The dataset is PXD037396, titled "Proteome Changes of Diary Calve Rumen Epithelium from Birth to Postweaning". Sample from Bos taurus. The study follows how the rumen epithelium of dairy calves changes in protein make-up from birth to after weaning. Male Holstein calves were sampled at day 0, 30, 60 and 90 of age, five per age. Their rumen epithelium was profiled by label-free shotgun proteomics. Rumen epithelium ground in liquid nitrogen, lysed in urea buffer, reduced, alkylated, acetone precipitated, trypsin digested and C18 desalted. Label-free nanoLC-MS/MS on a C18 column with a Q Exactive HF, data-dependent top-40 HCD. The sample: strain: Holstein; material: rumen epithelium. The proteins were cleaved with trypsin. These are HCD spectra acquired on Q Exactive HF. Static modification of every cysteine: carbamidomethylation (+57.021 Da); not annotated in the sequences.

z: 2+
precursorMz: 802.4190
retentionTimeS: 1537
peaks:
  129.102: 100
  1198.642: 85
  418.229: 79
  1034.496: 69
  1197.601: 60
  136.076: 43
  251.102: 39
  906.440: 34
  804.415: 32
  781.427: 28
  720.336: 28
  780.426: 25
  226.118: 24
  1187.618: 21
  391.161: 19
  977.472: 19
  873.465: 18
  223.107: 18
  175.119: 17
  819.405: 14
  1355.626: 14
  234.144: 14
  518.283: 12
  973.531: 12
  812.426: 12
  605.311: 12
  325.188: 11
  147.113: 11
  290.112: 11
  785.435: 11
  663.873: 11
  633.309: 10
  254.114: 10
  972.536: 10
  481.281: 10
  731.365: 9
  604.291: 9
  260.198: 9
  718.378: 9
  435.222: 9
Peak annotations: 147.113 = y1, 234.144 = y2, 418.229 = y4, 604.291 = y6, 873.465 = y9, 972.536 = y10, 731.365 = b6, 129.102 = y1-H2O, 251.102 = a2, 325.188 = int. PQV, 136.076 = immonium Y, 973.531 = y10+i
ID: DYKPQVGVIADPSSK
Confidence in the match: very likely
Other candidates: none found
Mods: none; Backbone bonds with an ion: 6 of 14; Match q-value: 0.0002; Precursor neutral mass: 1602.823 Da; Residues the ladder does not order: D1-Q5, G7-I9, A10-D11, P12-S13
Apparently also in the isolation window: YSGTYGASVSDEELK (2+, m/z 803.36): 260.198 = y2, 518.283 = y4, 633.309 = y5, 720.336 = y6, 819.405 = y7, 906.440 = y8, 977.472 = y9, 1034.496 = y10, 1355.626 = y13